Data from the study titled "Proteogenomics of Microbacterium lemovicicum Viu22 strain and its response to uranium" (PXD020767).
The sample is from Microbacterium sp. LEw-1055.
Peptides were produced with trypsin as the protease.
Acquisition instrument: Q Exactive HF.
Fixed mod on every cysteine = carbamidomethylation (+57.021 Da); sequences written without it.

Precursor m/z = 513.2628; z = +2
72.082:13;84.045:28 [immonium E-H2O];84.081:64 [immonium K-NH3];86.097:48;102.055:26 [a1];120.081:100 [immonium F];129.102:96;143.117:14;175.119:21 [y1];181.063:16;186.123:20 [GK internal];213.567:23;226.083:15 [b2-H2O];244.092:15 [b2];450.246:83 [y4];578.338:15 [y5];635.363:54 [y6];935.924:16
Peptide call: ENFGKGFAR (firm)
Modified residues: none; Molecular formula: C46H68N14O13; Precursor mass error: +2.0 ppm; Share of listed intensity explained: 66%; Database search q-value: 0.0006; Order not shown by the fragments: E1-N2, G6-A8